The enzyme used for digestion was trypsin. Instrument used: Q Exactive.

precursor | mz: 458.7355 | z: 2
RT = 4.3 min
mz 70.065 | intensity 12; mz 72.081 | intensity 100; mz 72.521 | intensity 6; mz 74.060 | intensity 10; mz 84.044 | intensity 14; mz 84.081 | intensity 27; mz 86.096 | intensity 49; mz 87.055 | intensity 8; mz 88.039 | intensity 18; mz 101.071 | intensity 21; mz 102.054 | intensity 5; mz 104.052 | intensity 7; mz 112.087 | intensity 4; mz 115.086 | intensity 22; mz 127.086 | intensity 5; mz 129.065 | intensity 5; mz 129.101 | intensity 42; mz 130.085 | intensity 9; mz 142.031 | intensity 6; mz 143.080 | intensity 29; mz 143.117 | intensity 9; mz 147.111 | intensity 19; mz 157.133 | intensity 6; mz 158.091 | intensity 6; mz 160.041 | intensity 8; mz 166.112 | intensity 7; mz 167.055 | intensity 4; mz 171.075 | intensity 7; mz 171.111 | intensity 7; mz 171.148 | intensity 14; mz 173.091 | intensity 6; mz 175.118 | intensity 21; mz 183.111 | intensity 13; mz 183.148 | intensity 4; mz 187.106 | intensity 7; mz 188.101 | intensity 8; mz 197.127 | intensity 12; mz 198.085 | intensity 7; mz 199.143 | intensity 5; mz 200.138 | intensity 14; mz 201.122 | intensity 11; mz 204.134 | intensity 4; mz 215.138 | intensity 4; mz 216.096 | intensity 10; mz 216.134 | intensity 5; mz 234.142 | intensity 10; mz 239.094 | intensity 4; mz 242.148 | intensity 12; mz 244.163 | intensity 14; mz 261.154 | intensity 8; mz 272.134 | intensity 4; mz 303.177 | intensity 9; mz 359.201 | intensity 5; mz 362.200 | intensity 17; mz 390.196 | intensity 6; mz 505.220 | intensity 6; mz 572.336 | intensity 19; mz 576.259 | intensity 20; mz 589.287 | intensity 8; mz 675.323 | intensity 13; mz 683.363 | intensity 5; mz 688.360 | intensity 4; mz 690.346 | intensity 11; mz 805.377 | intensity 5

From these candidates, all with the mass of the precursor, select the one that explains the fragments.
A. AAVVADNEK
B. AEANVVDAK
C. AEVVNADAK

A fits best. The number of matched b and y ions is 7 for A, 1 for B and 1 for C.

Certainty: 99%
Interpreted peaks: imm. V at 72.081, y1-H2O at 129.101, b2 at 143.080, imm. K-NH3 at 84.081, a2 at 115.086, y5 at 576.259, y1 at 147.111, imm. D at 88.039, imm. E-H2O at 84.044, y6 at 675.323, b3 at 242.148, y1-NH3 at 130.085, imm. N at 87.055, y3 at 390.196, y4 at 505.220, imm. E at 102.054